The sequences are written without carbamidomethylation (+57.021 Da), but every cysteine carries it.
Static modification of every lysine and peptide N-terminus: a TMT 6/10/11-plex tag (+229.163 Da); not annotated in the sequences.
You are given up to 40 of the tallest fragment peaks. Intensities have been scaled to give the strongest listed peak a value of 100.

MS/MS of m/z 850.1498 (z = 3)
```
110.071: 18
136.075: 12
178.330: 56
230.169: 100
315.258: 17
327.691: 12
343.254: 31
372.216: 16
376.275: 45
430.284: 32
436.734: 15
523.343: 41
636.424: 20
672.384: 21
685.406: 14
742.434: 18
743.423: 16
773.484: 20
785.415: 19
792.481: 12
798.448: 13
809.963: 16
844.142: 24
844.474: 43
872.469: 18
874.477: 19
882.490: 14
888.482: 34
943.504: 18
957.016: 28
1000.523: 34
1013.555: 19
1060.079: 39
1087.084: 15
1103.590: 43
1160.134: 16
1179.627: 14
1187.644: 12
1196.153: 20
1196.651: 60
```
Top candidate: LSPEEVQKNYEHLFK
Reliability: confident, 99%
Intensity explained: 63%
Backbone bonds with an ion: 9 of 14
Neutral mass: 2547.428 Da
Residues whose order the peaks leave open: P3-E5, V6-K8, Y10-E11
Matched peaks:
```
110.071: 18 (imm. H)
136.075: 12 (imm. Y)
178.330: 56 (none)
230.169: 100 (intact tag)
315.258: 17 (a1)
327.691: 12 (none)
343.254: 31 (b1)
372.216: 16 (none)
376.275: 45 (y1)
430.284: 32 (b2)
436.734: 15 (none)
523.343: 41 (y2)
636.424: 20 (y3)
672.384: 21 (none)
685.406: 14 (b8++)
742.434: 18 (b9++)
743.423: 16 (none)
773.484: 20 (y4)
785.415: 19 (b5)
792.481: 12 (none)
798.448: 13 (none)
809.963: 16 (none)
844.142: 24 (p-H2O+++)
844.474: 43 (p-NH3+++)
872.469: 18 (none)
874.477: 19 (none)
882.490: 14 (none)
888.482: 34 (b11++)
943.504: 18 (none)
957.016: 28 (b12++)
1000.523: 34 (none)
1013.555: 19 (b13++)
1060.079: 39 (y13++)
1087.084: 15 (b14++)
1103.590: 43 (y14++)
1160.134: 16 (none)
1179.627: 14 (y7)
1187.644: 12 (none)
1196.153: 20 (none)
1196.651: 60 (none)
```

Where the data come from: The sample derives from Homo sapiens. The study tests whether reduced nicotinamide mononucleotide (NMNH) raises NAD+ and NADH more strongly than NMN and how it affects glycolysis, the TCA cycle and cell growth. Proteomics of human cultured cells treated with NMNH or control used TMT sixplex labelling, so each run holds a mix of conditions, apparently split into HPLC fractions. Recorded for this sample: material: cultured cells. The peptides come from proteins digested with trypsin. For these measurements the instrument was Orbitrap Fusion Lumos and fragmentation was done by HCD.